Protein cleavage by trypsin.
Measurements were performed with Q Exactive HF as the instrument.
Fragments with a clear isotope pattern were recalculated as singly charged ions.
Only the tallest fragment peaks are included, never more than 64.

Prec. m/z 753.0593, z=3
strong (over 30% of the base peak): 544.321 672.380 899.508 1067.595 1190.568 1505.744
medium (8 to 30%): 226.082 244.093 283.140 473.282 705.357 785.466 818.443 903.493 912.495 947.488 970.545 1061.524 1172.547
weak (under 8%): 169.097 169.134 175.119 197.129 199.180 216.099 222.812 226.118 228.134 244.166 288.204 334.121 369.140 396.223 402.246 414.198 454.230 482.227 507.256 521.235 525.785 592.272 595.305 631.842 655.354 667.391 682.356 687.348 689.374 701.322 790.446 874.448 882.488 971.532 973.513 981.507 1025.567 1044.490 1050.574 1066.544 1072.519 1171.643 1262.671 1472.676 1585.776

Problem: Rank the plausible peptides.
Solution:
- KYNDALLENEPANLQAANLR (confidence 99%)

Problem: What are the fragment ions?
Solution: y10 (1067.60); y6 (672.38); y5 (544.32); b10 (1190.57); y8 (899.51); b6 (705.36); b7 (818.44); y7 (785.47); b8 (947.49); y4 (473.28); y9 (970.55); internal-PAN (283.14); b9 (1061.52); internal-EN-H2O (226.08); b10-H2O (1172.55); internal-EN (244.09); y10-NH3 (1050.57); y1 (175.12); b4 (521.24); y6-NH3 (655.35); b5 (592.27); y3 (402.25); internal-PA (169.10); internal-EN-CO (216.10); y10-NH3 2+ (525.79); y2 (288.20); internal-NDAL (414.20); internal-NL (228.13); b14 (1585.78); b9-NH3 (1044.49); internal-PANL (396.22); b6-H2O (687.35); a7 (790.45); y8-NH3 (882.49)

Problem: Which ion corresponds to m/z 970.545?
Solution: For m/z 970.545, the assignment is y9: the last 9 residues (ANLQAANLR), charge 1+.

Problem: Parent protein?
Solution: Mitochondrial fission 1 protein (SMACR_01677, A0A8S8ZYL6), residues 94 to 113.

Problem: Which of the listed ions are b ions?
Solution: b4, b5, b6, b7, b8, b9, b10 and b14.

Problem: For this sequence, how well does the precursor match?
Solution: Taking 753.0572 as the calculated m/z, the error equals +2.7 ppm.